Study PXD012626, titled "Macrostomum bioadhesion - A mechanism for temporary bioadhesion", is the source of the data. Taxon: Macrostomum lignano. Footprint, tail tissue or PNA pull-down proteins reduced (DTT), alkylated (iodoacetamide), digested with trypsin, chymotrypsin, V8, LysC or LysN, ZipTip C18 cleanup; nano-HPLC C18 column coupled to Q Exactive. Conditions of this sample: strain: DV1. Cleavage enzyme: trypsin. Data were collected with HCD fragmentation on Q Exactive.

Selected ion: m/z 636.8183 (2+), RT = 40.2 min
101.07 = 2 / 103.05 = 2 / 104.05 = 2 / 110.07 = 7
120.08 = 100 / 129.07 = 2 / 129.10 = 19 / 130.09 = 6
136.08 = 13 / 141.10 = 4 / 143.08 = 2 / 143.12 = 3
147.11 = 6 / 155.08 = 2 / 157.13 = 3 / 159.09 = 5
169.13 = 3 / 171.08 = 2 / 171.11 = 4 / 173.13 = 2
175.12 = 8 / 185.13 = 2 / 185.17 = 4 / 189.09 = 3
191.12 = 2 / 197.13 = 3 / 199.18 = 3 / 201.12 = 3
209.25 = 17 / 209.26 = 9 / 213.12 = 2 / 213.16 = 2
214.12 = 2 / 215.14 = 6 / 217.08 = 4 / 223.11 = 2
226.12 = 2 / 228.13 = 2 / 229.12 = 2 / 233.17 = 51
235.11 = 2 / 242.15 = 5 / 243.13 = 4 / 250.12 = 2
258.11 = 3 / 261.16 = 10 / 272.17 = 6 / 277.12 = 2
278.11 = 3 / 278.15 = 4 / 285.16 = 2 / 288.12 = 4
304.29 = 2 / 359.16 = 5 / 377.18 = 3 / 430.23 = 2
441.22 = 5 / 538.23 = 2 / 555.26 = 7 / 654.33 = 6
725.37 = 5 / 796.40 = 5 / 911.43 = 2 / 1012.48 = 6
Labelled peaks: y1 at 147.11; y2 at 278.15; y3 at 441.22; y4 at 555.26; y5 at 654.33; y6 at 725.37; y7 at 796.40; y8 at 911.43; y9 at 1012.48; b2 at 261.16; y1-H2O at 129.10; y1-NH3 at 130.09; y4-NH3 at 538.23; a2 at 233.17; AA internal at 143.08; AV-CO internal at 143.12; AV internal at 171.11; TD-CO internal at 189.09; LT-H2O internal at 197.13; VN internal at 214.12; LT internal at 215.14; TD internal at 217.08; AAV internal at 242.15; NY-CO internal at 250.12; DAA internal at 258.11; NY internal at 278.11; AVN internal at 285.16; TDA internal at 288.12; TDAA internal at 359.16; VNY internal at 377.18; imm(M) at 104.05; imm(F) at 120.08; imm(Y) at 136.08
Candidate: FLTDAAVNYMK
Probability correct: 0.99
PTMs: none | Calculated monoisotopic mass: 1271.6220 Da | Precursor mass error: +0.0 ppm | Share of listed intensity explained: 73%